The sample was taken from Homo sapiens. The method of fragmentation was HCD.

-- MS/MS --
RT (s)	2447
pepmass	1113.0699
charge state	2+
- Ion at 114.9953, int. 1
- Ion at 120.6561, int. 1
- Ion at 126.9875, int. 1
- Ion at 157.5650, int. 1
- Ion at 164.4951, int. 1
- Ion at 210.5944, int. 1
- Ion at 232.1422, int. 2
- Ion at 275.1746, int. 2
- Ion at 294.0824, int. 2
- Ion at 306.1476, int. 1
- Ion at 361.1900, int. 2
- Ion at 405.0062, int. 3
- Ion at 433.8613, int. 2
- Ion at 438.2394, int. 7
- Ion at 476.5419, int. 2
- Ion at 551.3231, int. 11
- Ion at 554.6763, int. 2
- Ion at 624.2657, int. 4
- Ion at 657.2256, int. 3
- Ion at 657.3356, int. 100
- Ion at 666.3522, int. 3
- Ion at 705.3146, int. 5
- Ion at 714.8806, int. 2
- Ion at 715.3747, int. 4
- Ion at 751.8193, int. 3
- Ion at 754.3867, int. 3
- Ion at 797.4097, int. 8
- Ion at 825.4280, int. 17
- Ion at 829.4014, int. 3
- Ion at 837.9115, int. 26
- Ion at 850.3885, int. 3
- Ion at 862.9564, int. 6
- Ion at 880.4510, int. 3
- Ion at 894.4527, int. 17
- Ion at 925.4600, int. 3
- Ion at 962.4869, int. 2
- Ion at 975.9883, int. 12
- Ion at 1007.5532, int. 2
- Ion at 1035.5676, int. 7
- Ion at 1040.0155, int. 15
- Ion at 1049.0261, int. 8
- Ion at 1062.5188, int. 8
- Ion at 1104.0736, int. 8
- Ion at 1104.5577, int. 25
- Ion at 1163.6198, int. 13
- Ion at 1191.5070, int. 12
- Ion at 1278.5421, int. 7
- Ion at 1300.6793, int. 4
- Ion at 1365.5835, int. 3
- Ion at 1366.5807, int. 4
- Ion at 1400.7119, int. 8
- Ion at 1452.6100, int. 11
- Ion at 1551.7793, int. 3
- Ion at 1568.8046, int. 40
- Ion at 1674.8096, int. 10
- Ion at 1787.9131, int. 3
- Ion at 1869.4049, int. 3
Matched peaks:
275.17 y2+
438.24 y3+
551.32 y4+
666.35 y5+
925.46 y7+
1062.52 y8+
1400.71 y11+
1568.80 y13+
657.34 b6+
754.39 b7+
825.43 b8+
1035.57 b10+
1163.62 b11+
1300.68 b12+
714.88 b13++
1674.81 b15+
837.91 b15++
1787.91 b16+
894.45 b16++
975.99 b17++
1040.02 b18++
1551.78 y13-NH3+
829.40 b15-NH3++
1104.07 p-H2O++
1104.56 p-NH3++
Leading candidate: RLGQSDPAPLQHQMDIYQK, very strong, 99%
Theoretical neutral mass: 2224.1059 Da
Precursor error: +8.7 ppm
Matched intensity: 76%
Bonds covered: 12 of 18
Protein: Transketolase (TKT, P29401)
Species: Homo sapiens